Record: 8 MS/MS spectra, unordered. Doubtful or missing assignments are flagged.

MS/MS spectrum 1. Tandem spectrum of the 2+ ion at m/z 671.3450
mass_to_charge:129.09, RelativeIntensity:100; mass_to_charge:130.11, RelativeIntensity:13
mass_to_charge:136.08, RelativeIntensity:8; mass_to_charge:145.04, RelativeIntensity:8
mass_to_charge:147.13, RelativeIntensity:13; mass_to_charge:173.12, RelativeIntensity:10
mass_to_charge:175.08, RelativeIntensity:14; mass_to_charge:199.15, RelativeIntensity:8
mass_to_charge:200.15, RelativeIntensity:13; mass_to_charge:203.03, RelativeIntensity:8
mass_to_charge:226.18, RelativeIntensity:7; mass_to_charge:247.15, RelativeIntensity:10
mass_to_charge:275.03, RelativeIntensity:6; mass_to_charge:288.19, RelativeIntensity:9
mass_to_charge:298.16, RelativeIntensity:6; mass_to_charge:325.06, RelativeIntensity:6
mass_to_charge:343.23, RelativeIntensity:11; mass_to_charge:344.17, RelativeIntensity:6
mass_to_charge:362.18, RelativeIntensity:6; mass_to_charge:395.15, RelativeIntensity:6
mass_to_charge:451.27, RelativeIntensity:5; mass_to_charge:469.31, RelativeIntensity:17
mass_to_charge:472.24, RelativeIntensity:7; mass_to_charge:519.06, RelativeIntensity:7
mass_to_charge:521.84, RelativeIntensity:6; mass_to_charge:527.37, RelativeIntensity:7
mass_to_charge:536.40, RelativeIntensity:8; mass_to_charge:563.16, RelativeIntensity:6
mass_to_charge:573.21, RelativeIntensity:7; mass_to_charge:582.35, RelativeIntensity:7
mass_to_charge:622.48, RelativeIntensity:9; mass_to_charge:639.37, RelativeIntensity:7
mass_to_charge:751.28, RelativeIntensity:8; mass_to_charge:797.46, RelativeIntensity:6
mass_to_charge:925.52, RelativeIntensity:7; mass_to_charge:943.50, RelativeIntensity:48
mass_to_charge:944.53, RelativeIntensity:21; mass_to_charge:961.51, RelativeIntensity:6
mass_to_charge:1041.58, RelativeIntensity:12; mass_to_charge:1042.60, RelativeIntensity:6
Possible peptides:
1. TAKPTYLGS[+79.9663]PVK, confident
Formula: C58H97N14O20P
Error: +1.0 ppm
Organism: Mus musculus
Order not fixed by the main ion series: T1-A2, P4-S9, P10-V11
Fragment assignments:
129.09,y1-H2O
136.08,imm Y
145.04,a2
147.13,y1
173.12,b2
343.23,y3
451.27,b9-H3PO4++
469.31,y5-H3PO4
536.40,y10-H3PO4++
582.35,y6-H3PO4
622.48,p-H3PO4++
943.50,y9-H3PO4
1041.58,y9
1042.60,y9 13C

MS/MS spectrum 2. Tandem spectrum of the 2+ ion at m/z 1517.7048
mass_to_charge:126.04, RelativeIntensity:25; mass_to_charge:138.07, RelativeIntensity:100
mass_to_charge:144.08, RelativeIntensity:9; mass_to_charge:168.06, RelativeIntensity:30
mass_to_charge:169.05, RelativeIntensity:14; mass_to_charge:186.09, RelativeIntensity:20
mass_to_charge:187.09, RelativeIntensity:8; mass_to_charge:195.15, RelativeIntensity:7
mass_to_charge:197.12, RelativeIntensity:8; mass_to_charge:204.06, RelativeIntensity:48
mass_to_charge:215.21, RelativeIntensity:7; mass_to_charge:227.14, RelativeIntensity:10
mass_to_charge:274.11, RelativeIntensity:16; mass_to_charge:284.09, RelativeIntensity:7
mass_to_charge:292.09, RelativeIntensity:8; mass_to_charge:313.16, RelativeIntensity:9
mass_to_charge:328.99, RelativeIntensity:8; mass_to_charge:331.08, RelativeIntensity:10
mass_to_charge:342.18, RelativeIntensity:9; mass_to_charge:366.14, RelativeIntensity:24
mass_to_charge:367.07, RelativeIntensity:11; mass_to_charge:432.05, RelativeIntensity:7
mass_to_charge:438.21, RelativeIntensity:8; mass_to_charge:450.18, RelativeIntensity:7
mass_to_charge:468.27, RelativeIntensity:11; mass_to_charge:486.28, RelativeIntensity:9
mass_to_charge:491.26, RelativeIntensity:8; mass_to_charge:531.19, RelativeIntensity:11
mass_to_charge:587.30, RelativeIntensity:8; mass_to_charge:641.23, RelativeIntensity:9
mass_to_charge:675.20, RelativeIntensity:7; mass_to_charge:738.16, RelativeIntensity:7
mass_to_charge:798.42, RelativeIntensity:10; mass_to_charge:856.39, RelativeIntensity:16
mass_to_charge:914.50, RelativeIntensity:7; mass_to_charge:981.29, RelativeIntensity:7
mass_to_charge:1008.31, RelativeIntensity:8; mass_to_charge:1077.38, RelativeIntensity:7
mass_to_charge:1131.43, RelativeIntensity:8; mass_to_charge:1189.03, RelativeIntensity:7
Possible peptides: unknown

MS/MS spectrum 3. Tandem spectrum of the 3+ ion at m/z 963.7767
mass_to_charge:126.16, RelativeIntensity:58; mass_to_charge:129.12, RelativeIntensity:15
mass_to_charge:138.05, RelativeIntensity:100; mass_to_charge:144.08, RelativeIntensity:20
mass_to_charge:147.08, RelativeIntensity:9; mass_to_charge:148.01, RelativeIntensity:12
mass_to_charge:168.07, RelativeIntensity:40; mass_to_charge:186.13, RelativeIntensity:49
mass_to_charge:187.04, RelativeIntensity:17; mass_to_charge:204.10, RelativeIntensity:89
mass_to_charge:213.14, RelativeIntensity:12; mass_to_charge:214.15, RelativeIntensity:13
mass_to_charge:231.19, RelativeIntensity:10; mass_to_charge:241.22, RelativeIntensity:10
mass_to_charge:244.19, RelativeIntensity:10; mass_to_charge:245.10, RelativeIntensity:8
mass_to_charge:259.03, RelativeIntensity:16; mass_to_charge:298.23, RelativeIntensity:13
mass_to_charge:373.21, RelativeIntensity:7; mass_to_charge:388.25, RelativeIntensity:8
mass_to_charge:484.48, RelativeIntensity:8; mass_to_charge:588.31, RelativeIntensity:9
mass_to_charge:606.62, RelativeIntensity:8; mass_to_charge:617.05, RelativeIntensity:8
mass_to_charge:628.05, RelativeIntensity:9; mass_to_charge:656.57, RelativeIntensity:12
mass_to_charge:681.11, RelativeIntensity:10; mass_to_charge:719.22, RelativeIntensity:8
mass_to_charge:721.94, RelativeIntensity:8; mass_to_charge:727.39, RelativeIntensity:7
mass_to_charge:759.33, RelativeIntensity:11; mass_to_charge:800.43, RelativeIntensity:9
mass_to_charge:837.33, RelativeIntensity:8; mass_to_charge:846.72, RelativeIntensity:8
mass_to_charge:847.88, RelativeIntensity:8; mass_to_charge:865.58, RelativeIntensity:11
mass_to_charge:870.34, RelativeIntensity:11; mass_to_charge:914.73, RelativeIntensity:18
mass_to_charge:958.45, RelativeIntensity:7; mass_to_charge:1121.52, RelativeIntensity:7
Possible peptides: no reliable match

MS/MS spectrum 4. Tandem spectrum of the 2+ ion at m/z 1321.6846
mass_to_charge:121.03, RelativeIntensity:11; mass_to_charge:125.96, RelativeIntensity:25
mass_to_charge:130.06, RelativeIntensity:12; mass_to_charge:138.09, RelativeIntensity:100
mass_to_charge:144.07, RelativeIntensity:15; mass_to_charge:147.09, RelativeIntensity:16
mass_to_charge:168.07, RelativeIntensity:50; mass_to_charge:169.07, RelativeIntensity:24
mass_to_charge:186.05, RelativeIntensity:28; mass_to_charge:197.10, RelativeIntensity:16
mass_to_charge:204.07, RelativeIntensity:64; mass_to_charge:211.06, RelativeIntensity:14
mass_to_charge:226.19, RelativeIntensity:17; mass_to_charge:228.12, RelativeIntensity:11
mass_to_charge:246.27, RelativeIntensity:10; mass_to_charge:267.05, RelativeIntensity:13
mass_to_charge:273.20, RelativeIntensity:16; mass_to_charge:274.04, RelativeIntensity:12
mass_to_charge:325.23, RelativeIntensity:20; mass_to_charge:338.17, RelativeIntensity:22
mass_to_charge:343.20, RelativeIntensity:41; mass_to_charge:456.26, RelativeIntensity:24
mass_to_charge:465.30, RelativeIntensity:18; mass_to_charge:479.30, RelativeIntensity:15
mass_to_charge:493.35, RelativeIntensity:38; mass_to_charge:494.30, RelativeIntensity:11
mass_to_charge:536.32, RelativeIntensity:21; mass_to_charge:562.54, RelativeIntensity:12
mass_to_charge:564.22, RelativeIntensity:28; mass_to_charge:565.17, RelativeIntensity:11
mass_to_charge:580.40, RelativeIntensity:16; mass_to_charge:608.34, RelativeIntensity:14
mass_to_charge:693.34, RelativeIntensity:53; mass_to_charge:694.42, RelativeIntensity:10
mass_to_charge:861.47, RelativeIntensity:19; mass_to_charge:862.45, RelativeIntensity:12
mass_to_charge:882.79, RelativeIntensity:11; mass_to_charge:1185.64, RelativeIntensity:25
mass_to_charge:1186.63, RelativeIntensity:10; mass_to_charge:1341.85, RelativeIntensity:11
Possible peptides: unassigned

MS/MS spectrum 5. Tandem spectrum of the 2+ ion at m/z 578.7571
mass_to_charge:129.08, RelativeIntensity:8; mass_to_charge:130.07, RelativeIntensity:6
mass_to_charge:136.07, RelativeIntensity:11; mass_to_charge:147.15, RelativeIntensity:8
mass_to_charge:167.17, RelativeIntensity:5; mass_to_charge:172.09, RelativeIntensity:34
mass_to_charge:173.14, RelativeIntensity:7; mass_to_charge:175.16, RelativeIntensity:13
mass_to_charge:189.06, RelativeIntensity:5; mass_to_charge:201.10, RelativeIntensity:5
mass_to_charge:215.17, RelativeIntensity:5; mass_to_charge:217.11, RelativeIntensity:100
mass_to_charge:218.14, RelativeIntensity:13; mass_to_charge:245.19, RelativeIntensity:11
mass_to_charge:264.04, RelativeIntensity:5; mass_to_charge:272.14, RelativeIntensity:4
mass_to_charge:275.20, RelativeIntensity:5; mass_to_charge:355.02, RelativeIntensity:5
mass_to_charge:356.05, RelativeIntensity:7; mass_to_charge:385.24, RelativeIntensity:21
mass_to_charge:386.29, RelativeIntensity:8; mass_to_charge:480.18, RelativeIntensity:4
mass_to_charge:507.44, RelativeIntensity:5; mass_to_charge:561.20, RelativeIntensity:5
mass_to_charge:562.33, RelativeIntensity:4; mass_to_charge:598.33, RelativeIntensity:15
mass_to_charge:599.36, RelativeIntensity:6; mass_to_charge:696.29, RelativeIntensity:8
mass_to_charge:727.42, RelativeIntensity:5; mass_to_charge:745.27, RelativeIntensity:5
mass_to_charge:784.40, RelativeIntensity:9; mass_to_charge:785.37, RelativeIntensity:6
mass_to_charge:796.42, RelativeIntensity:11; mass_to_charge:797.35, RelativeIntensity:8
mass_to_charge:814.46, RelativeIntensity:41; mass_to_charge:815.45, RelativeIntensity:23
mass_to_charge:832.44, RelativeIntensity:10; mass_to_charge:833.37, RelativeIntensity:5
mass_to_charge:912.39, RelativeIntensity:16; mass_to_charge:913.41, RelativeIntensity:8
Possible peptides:
1. MISEGSS[+79.9663]PIR, likely
2. MISEGS[+79.9663]SPIR, unlikely
Same sequence; the site is what is uncertain.
Organism: Mus musculus
Fragment assignments for the first candidate:
175.16,y1
217.11,a2
245.19,b2
385.24,y3
386.29,y3 13C
598.33,y6-H3PO4
599.36,y6-H3PO4 13C
696.29,y6
727.42,y7-H3PO4
814.46,y8-H3PO4
815.45,y8-H3PO4 13C
912.39,y8
913.41,y8 13C

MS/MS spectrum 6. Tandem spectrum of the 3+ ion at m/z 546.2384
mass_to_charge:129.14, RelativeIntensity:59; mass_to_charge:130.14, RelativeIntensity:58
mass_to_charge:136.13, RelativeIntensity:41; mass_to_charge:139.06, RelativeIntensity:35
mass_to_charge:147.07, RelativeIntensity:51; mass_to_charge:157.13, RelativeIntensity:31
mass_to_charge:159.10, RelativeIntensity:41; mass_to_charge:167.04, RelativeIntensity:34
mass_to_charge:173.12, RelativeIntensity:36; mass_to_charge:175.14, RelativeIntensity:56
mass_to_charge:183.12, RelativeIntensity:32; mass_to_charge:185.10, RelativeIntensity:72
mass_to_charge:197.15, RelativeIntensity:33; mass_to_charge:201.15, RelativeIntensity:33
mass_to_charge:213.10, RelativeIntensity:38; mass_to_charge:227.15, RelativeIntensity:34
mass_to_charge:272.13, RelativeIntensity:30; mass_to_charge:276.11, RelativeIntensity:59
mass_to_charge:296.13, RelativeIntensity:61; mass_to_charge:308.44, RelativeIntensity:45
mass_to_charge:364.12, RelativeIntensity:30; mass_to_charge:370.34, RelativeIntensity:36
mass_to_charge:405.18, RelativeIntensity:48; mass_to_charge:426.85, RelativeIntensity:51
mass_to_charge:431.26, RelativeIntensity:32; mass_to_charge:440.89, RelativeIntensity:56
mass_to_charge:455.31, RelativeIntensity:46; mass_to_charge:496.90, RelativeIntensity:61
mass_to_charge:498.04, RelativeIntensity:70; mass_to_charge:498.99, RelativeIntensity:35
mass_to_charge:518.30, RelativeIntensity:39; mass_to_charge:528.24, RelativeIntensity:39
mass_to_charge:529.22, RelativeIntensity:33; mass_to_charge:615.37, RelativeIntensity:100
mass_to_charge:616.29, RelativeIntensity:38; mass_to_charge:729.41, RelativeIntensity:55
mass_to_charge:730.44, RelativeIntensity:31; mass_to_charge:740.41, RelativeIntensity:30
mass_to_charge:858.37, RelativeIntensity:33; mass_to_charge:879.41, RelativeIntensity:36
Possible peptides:
1. S[+79.9663]PEFTHENPLETR, probable
2. SPEFT[+79.9663]HENPLETR, unlikely
Same sequence; the site is what is uncertain.
Formula: C67H102N19O27P
Error: +0.2 ppm
Organism: Mus musculus
Order not fixed by the main ion series: S1-H6
Fragment assignments for the first candidate:
157.13,y1-H2O
175.14,y1
276.11,y2
296.13,b3-H3PO4
405.18,y3
518.30,y4
615.37,y5
616.29,y5 13C
729.41,y6
730.44,y6 13C
858.37,y7

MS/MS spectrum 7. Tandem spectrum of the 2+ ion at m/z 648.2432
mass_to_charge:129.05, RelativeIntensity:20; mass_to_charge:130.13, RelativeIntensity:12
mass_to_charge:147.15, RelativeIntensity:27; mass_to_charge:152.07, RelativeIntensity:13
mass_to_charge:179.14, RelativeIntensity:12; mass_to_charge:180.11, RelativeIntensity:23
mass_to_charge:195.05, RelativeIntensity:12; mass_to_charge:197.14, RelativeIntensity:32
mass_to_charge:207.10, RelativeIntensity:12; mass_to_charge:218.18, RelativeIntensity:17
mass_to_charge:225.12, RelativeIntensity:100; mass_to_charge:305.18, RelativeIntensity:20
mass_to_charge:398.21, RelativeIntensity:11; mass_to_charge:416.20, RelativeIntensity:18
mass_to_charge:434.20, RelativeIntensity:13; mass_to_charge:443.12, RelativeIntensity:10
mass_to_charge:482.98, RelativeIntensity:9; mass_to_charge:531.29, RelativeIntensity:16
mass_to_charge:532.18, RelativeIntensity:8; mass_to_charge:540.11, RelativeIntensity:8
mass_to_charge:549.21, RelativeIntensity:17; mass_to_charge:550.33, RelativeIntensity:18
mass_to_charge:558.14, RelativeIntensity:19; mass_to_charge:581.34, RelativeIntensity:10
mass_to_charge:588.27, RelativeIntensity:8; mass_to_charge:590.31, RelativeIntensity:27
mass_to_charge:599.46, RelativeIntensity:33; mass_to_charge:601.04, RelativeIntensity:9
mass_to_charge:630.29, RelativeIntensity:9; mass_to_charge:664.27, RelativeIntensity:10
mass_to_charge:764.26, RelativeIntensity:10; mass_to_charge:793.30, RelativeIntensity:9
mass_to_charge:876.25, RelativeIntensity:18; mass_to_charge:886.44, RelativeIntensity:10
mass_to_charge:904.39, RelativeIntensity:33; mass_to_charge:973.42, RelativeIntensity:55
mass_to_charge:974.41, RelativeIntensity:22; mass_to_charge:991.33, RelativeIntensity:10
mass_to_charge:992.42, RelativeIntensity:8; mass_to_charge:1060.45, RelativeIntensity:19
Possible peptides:
1. HSPT[+79.9663]EDDESAK, probable
2. HS[+79.9663]PTEDDESAK, unlikely
Same sequence; the site is what is uncertain.
Formula: C48H75N14O26P
Error: +0.3 ppm
Organism: Mus musculus
Order not fixed by the main ion series: H1-S2, P3-T4
Fragment assignments for the first candidate:
129.05,y1-H2O
147.15,y1
197.14,a2
207.10,b2-H2O
218.18,y2
225.12,b2
305.18,y3
416.20,y4-H2O
434.20,y4
549.21,y5
599.46,p-H3PO4++
664.27,y6
764.26,b7-H3PO4
793.30,y7
973.42,y9-H3PO4
991.33,b8
992.42,b8 13C
1060.45,y10-H3PO4

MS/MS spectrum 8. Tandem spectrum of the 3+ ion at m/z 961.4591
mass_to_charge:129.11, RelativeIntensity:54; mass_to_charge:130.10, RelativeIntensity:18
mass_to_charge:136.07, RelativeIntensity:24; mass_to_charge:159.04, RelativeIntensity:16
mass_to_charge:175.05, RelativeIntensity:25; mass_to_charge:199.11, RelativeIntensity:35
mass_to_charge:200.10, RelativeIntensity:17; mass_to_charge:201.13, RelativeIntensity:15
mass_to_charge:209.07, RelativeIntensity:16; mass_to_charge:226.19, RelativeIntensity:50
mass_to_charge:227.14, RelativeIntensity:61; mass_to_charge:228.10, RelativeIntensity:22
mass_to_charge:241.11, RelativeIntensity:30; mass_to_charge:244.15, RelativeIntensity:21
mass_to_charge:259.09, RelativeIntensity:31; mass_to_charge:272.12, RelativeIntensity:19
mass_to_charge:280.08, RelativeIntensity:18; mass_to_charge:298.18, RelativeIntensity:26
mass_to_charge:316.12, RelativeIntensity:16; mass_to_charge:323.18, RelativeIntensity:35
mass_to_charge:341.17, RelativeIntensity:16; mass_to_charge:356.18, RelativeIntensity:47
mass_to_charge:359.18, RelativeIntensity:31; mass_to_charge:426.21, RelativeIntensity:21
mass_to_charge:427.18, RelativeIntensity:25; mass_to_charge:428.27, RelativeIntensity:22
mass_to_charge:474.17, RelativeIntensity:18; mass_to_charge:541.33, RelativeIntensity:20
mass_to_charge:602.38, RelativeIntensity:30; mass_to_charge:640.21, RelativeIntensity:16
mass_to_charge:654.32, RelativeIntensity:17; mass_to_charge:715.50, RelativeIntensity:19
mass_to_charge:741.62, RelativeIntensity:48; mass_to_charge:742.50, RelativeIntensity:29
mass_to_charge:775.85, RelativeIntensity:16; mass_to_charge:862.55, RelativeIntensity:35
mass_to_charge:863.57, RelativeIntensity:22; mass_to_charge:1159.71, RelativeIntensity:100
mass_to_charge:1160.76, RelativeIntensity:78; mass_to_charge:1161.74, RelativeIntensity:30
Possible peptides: no reliable match

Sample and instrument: Taxon: Mus musculus. Acquisition was done on Orbitrap Fusion Lumos. MS2 resolution: low (0.5 m/z tolerance).